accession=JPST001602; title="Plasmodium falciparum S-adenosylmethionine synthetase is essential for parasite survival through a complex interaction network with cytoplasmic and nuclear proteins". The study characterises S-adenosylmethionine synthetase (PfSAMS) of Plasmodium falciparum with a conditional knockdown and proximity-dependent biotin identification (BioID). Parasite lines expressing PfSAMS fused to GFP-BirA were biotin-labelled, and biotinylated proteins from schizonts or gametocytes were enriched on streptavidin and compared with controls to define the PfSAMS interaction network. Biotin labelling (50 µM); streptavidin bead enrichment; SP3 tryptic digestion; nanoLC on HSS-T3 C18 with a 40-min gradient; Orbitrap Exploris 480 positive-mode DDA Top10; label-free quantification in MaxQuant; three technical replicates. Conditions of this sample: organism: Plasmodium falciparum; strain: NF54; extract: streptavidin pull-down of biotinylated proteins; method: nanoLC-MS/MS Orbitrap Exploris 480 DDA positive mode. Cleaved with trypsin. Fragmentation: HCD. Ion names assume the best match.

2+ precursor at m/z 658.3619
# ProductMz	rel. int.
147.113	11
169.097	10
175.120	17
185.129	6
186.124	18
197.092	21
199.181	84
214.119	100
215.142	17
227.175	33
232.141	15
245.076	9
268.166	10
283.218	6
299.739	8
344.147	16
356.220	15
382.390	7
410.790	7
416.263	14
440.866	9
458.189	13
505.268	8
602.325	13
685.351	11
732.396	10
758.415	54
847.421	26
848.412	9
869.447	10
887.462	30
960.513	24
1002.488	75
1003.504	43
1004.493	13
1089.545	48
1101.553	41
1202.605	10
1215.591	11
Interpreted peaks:
  147.113 y(1) +K
  505.268 y(4) +TQE
  732.396 y(6) +LN
  847.421 y(7) +D
  960.513 y(8) +L
  1089.545 y(9) +E
  1202.605 y(10) +I
  227.175 b(2) +II
  356.220 b(3) +E
  199.181 a(2)
Candidates, best first:
1. IIELDLNTQEK (near certain, 99%)
Modifications: none; Elemental formula: C57H98N14O21; Calculated mass: 1314.7031 Da; Precursor error: +4.7 ppm; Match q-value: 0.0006; Neutral mass: 1314.709 Da; Order taken from the database: L6-N7, T8-E10
Probably mixed in: VNVDEVGGEALGR (2+), giving y(1) 175.120, b(2) 214.119, y(2) 232.141, y(4) 416.263, y(6) 602.325, y(8) 758.415, y(9) 887.462, y(10) 1002.488